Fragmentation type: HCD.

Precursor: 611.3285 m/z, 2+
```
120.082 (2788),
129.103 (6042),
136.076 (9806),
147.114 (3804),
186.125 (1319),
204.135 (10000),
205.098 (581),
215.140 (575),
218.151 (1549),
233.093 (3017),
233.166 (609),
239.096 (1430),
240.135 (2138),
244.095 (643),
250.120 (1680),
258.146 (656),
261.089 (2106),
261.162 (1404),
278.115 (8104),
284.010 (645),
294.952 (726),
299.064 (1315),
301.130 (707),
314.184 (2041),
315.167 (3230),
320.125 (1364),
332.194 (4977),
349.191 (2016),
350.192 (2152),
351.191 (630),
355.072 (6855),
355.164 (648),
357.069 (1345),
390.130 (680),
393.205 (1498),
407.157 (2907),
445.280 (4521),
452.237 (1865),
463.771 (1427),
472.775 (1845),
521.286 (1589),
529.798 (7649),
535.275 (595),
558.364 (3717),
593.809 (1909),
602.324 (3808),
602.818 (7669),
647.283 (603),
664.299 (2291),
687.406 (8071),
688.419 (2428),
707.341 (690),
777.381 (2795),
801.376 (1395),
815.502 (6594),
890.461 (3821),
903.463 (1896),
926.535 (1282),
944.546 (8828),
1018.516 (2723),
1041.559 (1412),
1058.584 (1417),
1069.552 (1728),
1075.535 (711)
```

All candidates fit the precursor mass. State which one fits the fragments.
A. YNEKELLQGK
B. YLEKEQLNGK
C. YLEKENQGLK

The answer is YNEKELLQGK, option A. A count of matched b and y ions gives 17 for A, 6 for B and 6 for C.

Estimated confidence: 99%
Ion assignments:
y1-H2O 129.103
Y immonium 136.076
y1 147.114
y2-H2O 186.125
y2 204.135
int(EK-H2O) 240.135
int(NE) 244.095
a2 250.120
int(EK) 258.146
b2-NH3 261.089
b2 278.115
y3-H2O 314.184
y3-NH3 315.167
y3 332.194
b3-NH3 390.130
b3 407.157
y4 445.280
y8-H2O²⁺ 463.771
y8²⁺ 472.775
y9-NH3²⁺ 521.286
y9²⁺ 529.798
y5 558.364
precursor-H2O²⁺ 602.324
precursor-NH3²⁺ 602.818
b5 664.299
y6 687.406
b6 777.381
y7 815.502
b7 890.461
y8-H2O 926.535
y8 944.546
b8 1018.516
y9-NH3 1041.559
y9 1058.584